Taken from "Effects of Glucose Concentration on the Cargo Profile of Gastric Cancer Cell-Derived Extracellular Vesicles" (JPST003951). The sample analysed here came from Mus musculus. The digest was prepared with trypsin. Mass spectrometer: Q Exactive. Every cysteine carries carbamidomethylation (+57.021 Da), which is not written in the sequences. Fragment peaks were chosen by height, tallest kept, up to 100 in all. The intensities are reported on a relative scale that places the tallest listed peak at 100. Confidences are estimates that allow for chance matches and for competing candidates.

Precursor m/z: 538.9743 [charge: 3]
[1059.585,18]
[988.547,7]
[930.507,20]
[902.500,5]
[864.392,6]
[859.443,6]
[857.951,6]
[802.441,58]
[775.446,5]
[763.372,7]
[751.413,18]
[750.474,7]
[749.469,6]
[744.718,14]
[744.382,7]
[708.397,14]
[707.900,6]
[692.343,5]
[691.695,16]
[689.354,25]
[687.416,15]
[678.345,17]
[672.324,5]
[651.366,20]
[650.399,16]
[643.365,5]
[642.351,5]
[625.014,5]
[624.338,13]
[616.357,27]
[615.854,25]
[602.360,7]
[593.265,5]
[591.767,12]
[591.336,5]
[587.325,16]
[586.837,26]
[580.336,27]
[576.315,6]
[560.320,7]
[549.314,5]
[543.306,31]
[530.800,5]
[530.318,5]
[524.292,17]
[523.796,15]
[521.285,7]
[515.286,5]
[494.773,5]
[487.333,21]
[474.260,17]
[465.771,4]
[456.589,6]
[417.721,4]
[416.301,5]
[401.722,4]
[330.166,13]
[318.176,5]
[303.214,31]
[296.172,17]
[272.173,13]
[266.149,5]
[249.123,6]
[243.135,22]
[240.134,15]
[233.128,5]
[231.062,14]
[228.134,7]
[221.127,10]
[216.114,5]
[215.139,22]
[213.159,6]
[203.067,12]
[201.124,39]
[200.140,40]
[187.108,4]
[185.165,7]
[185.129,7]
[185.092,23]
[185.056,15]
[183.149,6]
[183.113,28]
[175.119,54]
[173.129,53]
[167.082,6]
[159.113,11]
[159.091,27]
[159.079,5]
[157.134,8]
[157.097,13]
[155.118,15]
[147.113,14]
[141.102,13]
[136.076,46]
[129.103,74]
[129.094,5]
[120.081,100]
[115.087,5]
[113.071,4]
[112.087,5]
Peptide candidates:
- (+42.01)-SLSLAIVSLMVHFR	98%
Molecular formula: C74H123N19O19S; Theoretical neutral mass: 1613.8963 Da; Error: +2.9 ppm; Order taken from the database: S1-L2, A5-I6, V7-S8, M10-F13
Interpreted peaks:
112.087,R-NH3 immonium
120.081,F immonium
175.119,y1+
215.139,a2+
243.135,b2+
330.166,b3+
401.722,y6++
494.773,y8++
586.837,y10++
672.324,y5-NH3+
689.354,y5+
802.441,y6+
988.547,y8+